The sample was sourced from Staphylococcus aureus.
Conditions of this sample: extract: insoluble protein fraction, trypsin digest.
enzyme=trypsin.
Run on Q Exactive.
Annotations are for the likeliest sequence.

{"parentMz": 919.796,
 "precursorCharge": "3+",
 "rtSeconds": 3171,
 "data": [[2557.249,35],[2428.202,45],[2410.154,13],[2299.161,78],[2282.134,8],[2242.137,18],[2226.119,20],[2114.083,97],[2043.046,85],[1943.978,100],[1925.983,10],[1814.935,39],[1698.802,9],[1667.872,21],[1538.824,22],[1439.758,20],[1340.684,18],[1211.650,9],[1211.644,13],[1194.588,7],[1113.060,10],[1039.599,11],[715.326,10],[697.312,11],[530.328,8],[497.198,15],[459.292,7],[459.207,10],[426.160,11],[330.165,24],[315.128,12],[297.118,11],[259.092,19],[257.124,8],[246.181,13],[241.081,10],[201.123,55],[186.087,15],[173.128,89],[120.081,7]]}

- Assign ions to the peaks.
  120.081: imm(F); 173.128: y3²⁺; 186.087: internal GQ; 201.123: b2; 241.081: internal EE-H2O; 246.181: y2; 257.124: internal GQA; 259.092: internal EE; 297.118: internal EGQ-H2O; 315.128: internal EGQ; 330.165: b3; 459.207: b4; 459.292: y4; 530.328: y5; 697.312: b7-H2O; 715.326: b7; 1039.599: y10; 1113.060: y21-NH3²⁺; 1211.650: y12; 1340.684: y13; 1439.758: y14; 1538.824: y15; 1667.872: y16; 1814.935: y17; 1925.983: y18-H2O; 1943.978: y18; 2043.046: y19; 2114.083: y20; 2242.137: y21; 2282.134: y22-NH3; 2299.161: y22; 2428.202: y23; 2557.249: y24

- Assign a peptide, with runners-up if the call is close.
  SLEEGQAVEFEVVEGDRGPQAANVVK (0.99)